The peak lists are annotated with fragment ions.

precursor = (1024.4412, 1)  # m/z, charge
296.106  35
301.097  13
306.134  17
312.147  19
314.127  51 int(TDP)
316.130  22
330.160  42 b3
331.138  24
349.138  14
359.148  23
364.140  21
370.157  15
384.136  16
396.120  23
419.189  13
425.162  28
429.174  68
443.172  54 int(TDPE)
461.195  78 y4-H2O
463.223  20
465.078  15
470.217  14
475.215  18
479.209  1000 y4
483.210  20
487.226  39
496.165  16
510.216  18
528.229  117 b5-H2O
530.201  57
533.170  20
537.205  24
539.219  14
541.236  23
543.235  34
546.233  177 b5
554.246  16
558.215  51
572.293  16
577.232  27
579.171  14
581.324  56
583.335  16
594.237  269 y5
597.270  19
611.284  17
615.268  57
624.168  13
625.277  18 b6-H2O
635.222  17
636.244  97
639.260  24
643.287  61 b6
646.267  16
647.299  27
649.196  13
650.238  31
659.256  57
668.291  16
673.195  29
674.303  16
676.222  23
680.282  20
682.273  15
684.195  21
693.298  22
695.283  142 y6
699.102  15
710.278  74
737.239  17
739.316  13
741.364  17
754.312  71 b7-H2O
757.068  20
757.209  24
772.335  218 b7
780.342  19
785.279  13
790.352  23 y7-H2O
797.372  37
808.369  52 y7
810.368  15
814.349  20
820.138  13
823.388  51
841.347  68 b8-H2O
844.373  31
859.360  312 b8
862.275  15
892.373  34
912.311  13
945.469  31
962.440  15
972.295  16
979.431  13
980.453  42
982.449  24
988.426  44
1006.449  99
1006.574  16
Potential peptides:
* SEITDPESF [almost certain, 99%]
Molecular formula: C44H65N9O19 | Intensity explained: 56% | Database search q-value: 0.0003 | Species: Homo sapiens | Measured neutral mass: 1023.434 Da | Order not shown by the fragments: S1-E2

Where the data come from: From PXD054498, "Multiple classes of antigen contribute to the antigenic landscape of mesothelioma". Organism: Homo sapiens. Experimental condition: material: pleural effusion cells; clinical group: epithelioid malignant pleural mesothelioma; extract: HLA class I peptides (W6/32 immunoprecipitation). Enzyme: none (no digestion step). The instrument was Bruker Daltonics timsTOF series.